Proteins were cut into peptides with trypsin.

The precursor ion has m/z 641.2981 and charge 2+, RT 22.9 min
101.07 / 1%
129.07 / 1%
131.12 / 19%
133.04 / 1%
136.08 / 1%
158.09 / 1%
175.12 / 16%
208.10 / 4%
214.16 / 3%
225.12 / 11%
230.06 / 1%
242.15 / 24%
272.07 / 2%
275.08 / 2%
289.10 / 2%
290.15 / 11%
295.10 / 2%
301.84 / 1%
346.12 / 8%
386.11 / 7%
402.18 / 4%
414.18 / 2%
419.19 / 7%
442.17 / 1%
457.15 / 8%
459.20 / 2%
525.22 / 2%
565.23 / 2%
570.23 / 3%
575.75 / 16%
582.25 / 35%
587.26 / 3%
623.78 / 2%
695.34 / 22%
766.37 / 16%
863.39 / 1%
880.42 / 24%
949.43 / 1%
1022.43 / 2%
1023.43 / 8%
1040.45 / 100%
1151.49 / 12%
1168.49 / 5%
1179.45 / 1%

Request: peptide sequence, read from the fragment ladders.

Precursor m/z = 641.2981, charge = 2+, neutral mass = 1280.582 Da.

For the y series, read from the C-terminus and start from water plus a proton (19.018):
y1 175.12: +156.10 = R
y2 290.15: +115.03 = D
y3 419.19: +129.04 = E
y4 582.25: +163.06 = Y
y5 695.34: +113.09 = L/I
y6 766.37: +71.03 = A
y7 880.42: +114.05 = N
y8 1040.45: +160.03 = C(+57.02)
What is left from the last y ion to MH+: 241.14 = a gap that could be L/I + Q

b series (read from the N-terminus; start 1.007, a proton):
b2 242.15: +241.14 = a gap that could be L/I + Q
b3 402.18: +160.03 = C(+57.02)
b5 587.26: +185.08 = a gap that could be A + N, or G + Q

Partial sequence: [gap 241.14]C(cam)NALYEDR. L = Leu or Ile.

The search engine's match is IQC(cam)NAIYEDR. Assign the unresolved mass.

241.14: IQ, 241.143 by calculation
Peptide mass: 1280.582 Da (calculated).

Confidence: 99%
Fragment ions:
m/z 101.07: imm(Q)
m/z 133.04: imm(C(cam))
m/z 136.08: imm(Y)
m/z 158.09: y1-NH3
m/z 175.12: y1
m/z 214.16: a2
m/z 225.12: b2-NH3
m/z 242.15: b2
m/z 275.08: internal C(cam)N
m/z 289.10: internal QC(cam)
m/z 290.15: y2
m/z 346.12: internal C(cam)NA
m/z 402.18: b3
m/z 419.19: y3
m/z 459.20: internal C(cam)NAI
m/z 565.23: y4-NH3
m/z 570.23: b5-NH3
m/z 575.75: y9-H2O^2
m/z 582.25: y4
m/z 587.26: b5
m/z 695.34: y5
m/z 766.37: y6
m/z 863.39: y7-NH3
m/z 880.42: y7
m/z 1022.43: y8-H2O
m/z 1023.43: y8-NH3
m/z 1040.45: y8
m/z 1151.49: y9-NH3